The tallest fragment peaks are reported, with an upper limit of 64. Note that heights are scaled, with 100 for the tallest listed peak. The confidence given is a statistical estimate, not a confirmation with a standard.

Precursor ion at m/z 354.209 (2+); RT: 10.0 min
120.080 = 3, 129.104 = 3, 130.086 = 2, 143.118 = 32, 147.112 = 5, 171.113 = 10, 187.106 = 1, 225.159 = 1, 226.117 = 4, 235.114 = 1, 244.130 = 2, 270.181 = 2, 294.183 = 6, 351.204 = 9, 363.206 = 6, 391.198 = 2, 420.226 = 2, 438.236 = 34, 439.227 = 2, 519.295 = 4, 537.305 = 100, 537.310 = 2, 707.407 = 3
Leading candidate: GIVSGFK - very strong
Modifications: none; Backbone bonds with an ion: 5 of 6; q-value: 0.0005; Observed mass: 706.403 Da
Explained peaks:
- imm. F, 120.08
- y_1-H2O, 129.10
- y_1-NH3, 130.09
- a_2, 143.12
- y_1, 147.11
- b_2, 171.11
- int(VS), 187.11
- int(VSG-H2O), 226.12
- int(VSG), 244.13
- b_3, 270.18
- y_2, 294.18
- y_3, 351.20
- int(VSGF), 391.20
- y_4-H2O, 420.23
- y_4, 438.24
- y_5-H2O, 519.30
- y_5, 537.31
- p, 707.41

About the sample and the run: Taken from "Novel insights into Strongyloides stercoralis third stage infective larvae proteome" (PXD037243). Organism of origin: Strongyloides stercoralis. The study characterises the proteome of Strongyloides stercoralis infective third-stage larvae (iL3) cultured from the stool of an infected person. Identified proteins were annotated by GO and InterPro terms and screened for low homology and predicted B-cell epitopes to propose serodiagnostic candidates. There is no comparison between conditions. Conditions of this sample: material: infective third-stage larvae (iL3); time: 3 days agar plate culture; extract: RapiGest SF in TEAB lysate, tryptic digest. Proteins were digested with trypsin. The peptides were measured on TripleTOF 5600.